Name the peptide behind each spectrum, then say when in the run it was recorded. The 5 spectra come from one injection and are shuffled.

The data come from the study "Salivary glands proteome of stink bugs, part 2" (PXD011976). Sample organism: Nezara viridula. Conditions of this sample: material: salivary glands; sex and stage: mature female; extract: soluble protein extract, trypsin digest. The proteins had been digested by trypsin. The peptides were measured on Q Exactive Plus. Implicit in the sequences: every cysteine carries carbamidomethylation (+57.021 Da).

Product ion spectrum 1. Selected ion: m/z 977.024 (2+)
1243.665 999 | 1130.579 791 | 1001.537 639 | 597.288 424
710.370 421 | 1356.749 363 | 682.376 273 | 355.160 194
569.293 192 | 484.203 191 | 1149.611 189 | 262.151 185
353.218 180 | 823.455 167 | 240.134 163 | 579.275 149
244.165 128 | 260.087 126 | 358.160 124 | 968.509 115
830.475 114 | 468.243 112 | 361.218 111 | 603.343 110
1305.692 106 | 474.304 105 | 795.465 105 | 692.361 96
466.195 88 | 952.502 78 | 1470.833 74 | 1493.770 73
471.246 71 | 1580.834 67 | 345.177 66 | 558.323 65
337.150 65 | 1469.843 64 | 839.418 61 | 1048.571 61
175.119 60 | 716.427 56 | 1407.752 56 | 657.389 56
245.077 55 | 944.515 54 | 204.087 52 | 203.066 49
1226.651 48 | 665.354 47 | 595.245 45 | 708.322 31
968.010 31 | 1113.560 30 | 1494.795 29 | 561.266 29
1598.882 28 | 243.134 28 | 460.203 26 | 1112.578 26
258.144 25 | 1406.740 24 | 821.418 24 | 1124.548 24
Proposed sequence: [Gln->pyro-Glu]-QKDELIIEGNNIELVSR
Conf.: probable, 90%
Close rivals: -
What each peak is: 175.119 = y1 +R; 262.151 = y2 +S; 361.218 = y3 +V; 474.304 = y4 +L; 603.343 = y5 +E; 716.427 = y6 +I; 830.475 = y7 +N; 944.515 = y8 +N; 1001.537 = y9 +G; 1130.579 = y10 +E; 1243.665 = y11 +I; 1356.749 = y12 +I; 1469.843 = y13 +L; 1598.882 = y14 +E; 240.134 = b2 +[Gln->pyro-Glu]-QK; 355.160 = b3 +D; 484.203 = b4 +E; 597.288 = b5 +L; 710.370 = b6 +I; 823.455 = b7 +I; 952.502 = b8 +E; 1112.578 = y10-H2O; 1113.560 = y10-NH3; 337.150 = b3-H2O; 466.195 = b4-H2O; 579.275 = b5-H2O; 692.361 = b6-H2O; 468.243 = b8-NH3^2; 569.293 = a5; 682.376 = a6; 795.465 = a7; 968.010 = precursor-H2O^2; 968.509 = precursor-NH3^2; 243.134 = EL internal; 245.077 = DE internal; 358.160 = DEL internal; 471.246 = DELI internal
Eluted at 42.0 min

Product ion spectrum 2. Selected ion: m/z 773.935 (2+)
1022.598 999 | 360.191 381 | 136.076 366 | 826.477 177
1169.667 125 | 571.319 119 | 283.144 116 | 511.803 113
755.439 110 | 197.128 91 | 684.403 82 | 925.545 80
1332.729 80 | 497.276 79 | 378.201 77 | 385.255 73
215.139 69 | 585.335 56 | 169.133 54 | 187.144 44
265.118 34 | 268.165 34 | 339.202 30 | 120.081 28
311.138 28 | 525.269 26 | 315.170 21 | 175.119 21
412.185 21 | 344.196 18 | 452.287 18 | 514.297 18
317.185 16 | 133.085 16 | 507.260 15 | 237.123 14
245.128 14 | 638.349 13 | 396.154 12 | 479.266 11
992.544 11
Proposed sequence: LTYFPVAALGEPIR
Conf.: confident, 99%
Close rivals: -
What each peak is: 175.119 = y1 +R; 385.255 = y3 +PI; 514.297 = y4 +E; 571.319 = y5 +G; 684.403 = y6 +L; 755.439 = y7 +A; 826.477 = y8 +A; 925.545 = y9 +V; 1022.598 = y10 +P; 511.803 = y10^2; 1169.667 = y11 +F; 585.335 = y11^2; 1332.729 = y12 +Y; 215.139 = b2 +LT; 378.201 = b3 +Y; 525.269 = b4 +F; 497.276 = y4-NH3; 197.128 = b2-H2O; 360.191 = b3-H2O; 507.260 = b4-H2O; 187.144 = a2; 237.123 = TY-CO internal; 245.128 = FP internal; 265.118 = TY internal; 268.165 = PVA internal; 283.144 = YF-CO internal; 311.138 = YF internal; 339.202 = PVAA internal; 344.196 = FPV internal; 412.185 = TYF internal; 452.287 = PVAAL internal; 120.081 = imm(F); 136.076 = imm(Y)
Eluted at 50.2 min

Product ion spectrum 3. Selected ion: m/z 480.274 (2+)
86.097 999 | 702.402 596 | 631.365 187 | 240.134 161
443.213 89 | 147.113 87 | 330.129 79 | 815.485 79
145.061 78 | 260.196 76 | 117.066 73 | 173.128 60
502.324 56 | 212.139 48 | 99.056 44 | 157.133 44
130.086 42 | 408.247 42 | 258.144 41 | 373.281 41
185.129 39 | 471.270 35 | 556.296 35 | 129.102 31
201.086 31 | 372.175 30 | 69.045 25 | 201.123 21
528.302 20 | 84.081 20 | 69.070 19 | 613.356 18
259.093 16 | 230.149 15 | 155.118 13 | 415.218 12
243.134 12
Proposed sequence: GSIAEELLK
Conf.: confident, 99%
Close rivals: -
What each peak is: 147.113 = y1 +K; 260.196 = y2 +L; 373.281 = y3 +L; 502.324 = y4 +E; 631.365 = y5 +E; 702.402 = y6 +A; 815.485 = y7 +I; 408.247 = y7^2; 145.061 = b2 +GS; 258.144 = b3 +I; 129.102 = y1-H2O; 130.086 = y1-NH3; 613.356 = y5-H2O; 240.134 = b3-H2O; 117.066 = a2; 230.149 = a3; 471.270 = precursor-H2O^2; 157.133 = IA-CO internal; 173.128 = SI-CO internal; 185.129 = IA internal; 201.086 = AE internal; 201.123 = SI internal; 243.134 = EL internal; 259.093 = EE internal; 330.129 = AEE internal; 372.175 = EEL internal; 443.213 = IAEE internal; 84.081 = imm(K-NH3); 86.097 = imm(L/I)
Eluted at 35.0 min

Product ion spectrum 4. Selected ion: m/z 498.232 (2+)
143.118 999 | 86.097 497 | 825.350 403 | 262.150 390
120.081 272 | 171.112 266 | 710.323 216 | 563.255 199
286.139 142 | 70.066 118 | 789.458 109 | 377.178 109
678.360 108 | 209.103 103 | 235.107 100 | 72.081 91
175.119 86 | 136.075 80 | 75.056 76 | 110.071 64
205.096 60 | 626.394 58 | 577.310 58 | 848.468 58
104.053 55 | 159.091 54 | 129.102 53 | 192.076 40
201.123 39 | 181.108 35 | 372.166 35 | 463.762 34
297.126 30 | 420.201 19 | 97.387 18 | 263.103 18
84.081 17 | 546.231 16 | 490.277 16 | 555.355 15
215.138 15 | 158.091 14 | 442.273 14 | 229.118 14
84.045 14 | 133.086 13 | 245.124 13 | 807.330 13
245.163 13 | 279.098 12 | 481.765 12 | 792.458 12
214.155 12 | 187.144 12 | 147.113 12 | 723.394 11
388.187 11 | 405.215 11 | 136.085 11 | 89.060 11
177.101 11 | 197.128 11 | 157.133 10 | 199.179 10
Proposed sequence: GIDFWDSR
Conf.: confident, 99%
Close rivals: -
What each peak is: 175.119 = y1 +R; 262.150 = y2 +S; 377.178 = y3 +D; 563.255 = y4 +W; 710.323 = y5 +F; 825.350 = y6 +D; 171.112 = b2 +GI; 286.139 = b3 +D; 158.091 = y1-NH3; 245.124 = y2-NH3; 546.231 = y4-NH3; 143.118 = a2; 201.123 = ID-CO internal; 229.118 = ID internal; 235.107 = DF-CO internal; 263.103 = DF internal; 86.097 = imm(L/I); 120.081 = imm(F); 159.091 = imm(W)
Eluted at 37.9 min

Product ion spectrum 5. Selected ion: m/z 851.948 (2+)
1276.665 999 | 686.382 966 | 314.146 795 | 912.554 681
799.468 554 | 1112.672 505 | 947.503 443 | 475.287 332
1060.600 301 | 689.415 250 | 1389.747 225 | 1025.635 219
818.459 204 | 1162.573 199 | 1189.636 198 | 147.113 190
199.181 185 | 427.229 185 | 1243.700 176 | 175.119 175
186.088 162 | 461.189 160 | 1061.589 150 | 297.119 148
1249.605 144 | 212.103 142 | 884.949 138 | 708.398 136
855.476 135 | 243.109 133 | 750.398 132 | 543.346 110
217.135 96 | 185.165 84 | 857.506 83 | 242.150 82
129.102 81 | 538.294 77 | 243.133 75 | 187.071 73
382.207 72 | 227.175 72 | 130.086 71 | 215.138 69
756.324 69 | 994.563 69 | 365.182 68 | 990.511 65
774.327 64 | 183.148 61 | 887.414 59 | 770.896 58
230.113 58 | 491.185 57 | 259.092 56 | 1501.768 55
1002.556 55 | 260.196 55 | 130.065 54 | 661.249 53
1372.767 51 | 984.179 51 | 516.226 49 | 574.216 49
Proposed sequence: ANQISELEETISQLK
Conf.: confident, 99%
Close rivals: -
What each peak is: 147.113 = y1 +K; 260.196 = y2 +L; 475.287 = y4 +SQ; 689.415 = y6 +TI; 818.459 = y7 +E; 947.503 = y8 +E; 1060.600 = y9 +L; 1189.636 = y10 +E; 1276.665 = y11 +S; 1389.747 = y12 +I; 186.088 = b2 +AN; 314.146 = b3 +Q; 427.229 = b4 +I; 129.102 = y1-H2O; 130.086 = y1-NH3; 686.382 = y12-H2O^2; 750.398 = y13-H2O^2; 297.119 = b3-NH3; 215.138 = TI internal; 242.150 = QI internal; 243.109 = NQ internal; 243.133 = EL internal; 259.092 = EE internal
Eluted at 51.6 min